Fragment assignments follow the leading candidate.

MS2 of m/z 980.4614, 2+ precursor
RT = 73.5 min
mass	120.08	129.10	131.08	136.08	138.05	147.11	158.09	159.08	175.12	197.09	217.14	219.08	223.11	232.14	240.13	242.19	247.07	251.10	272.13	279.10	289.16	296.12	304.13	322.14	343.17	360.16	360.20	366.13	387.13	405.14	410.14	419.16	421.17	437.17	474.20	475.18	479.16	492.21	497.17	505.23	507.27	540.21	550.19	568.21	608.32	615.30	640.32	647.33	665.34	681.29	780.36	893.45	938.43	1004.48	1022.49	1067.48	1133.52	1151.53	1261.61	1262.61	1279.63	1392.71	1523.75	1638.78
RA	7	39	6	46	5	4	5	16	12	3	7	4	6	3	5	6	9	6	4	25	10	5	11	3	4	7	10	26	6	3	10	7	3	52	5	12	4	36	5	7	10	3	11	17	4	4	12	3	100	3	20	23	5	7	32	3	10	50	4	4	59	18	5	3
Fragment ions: imm F = 120.08; a2+ = 131.08; imm Y = 136.08; y1-NH3+ = 158.09; b2+ = 159.08; y1+ = 175.12; int(DM-CO) = 219.08; int(SY-CO) = 223.11; y2+ = 232.14; int(IK) = 242.19; int(DM) = 247.07; int(SY) = 251.10; y3-NH3+ = 272.13; int(YD) = 279.10; y3+ = 289.16; b3-H2O+ = 304.13; b3+ = 322.14; y4-NH3+ = 343.17; int(DMI) = 360.16; y4+ = 360.20; int(SYD) = 366.13; int(YDM) = 410.14; b4-H2O+ = 419.16; int(N[+0.9840]GTF) = 421.17; b4+ = 437.17; int(SYDM) = 497.17; y5+ = 507.27; a5+ = 540.21; b5-H2O+ = 550.19; b5+ = 568.21; y6+ = 608.32; y12++ = 640.32; y7-H2O+ = 647.33; y7+ = 665.34; b6+ = 681.29; y8+ = 780.36; y9+ = 893.45; b8+ = 938.43; y10-H2O+ = 1004.48; y10+ = 1022.49; b9+ = 1067.48; y11-H2O+ = 1133.52; y11+ = 1151.53; y12-H2O+ = 1261.61; y12-NH3+ = 1262.61; y12+ = 1279.63; y13+ = 1392.71; y14+ = 1523.75; y15+ = 1638.78
Proposed sequence: ASYDMIKEELN[+0.9840]GTFAGGR
Confidence in the match: 99%
Modifications: deamidation on N11 | Calculated monoisotopic mass: 1958.9044 Da | Bond coverage: 16 of 17 | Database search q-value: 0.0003 | Organism: Treponema denticola

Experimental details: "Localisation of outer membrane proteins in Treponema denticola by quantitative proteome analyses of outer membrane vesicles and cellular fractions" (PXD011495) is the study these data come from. Species of origin: Treponema denticola ATCC 35405. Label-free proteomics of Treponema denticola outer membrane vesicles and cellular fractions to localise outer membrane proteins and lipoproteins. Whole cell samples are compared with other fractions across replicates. Recorded for this sample: strain: ATCC 35405. Digestion was done with trypsin. Instrument used: Q Exactive.